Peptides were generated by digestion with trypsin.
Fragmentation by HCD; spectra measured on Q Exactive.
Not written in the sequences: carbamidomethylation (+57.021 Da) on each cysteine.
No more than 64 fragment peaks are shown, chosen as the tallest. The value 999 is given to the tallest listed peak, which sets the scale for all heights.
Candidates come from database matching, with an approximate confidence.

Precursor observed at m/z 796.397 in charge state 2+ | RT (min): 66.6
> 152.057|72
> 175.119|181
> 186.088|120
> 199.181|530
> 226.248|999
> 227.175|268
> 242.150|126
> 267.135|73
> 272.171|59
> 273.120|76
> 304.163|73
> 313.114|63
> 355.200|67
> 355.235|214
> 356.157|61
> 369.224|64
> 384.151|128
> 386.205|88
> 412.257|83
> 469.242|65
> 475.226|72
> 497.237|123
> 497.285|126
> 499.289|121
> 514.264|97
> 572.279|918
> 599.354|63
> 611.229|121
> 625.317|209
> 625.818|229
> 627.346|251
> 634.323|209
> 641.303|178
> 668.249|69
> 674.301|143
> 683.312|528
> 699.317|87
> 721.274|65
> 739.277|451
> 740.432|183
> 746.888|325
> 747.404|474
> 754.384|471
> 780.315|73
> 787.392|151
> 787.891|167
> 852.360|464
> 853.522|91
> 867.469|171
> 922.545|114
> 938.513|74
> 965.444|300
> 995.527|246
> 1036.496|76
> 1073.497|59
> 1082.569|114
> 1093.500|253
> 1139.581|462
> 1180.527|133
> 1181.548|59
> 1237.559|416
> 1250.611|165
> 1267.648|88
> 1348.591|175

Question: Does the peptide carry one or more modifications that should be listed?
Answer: Yep: phosphorylation on S10.

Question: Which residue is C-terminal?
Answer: Residue: arginine (R).

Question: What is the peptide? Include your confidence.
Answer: {"LIQGSGAILS[Phospho]PGNER": "almost certain, 99%"}

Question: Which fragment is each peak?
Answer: 572.279 (y5), 199.181 (a2), 683.312 (y13²⁺), 747.404 (prec-H3PO4²⁺), 754.384 (y7-H3PO4), 852.360 (y7), 1139.581 (y12-H3PO4), 739.277 (y6), 1237.559 (y12), 965.444 (y8), 227.175 (b2), 1093.500 (y10), 627.346 (b7), 995.527 (y10-H3PO4), 355.235 (b3), 634.323 (y13-H3PO4²⁺), 740.432 (b8), 175.119 (y1), 641.303 (y6-H3PO4), 1348.591 (y13-NH3), 867.469 (y8-H3PO4), 787.891 (prec-NH3²⁺), 787.392 (prec-H2O²⁺), 674.301 (y13-H2O²⁺), 1180.527 (y11), 242.150 (internal IQ), 499.289 (b5), 186.088 (internal QG), 922.545 (b10-H3PO4), 1082.569 (y11-H3PO4), 853.522 (b9), 1267.648 (y13-H3PO4), 386.205 (internal IQGS), 412.257 (b4), 273.120 (internal QGS), 938.513 (y9-H3PO4), 304.163 (y2), 475.226 (y4), 721.274 (y6-H2O), 599.354 (a7)

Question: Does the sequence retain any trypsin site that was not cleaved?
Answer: Zero missed sites.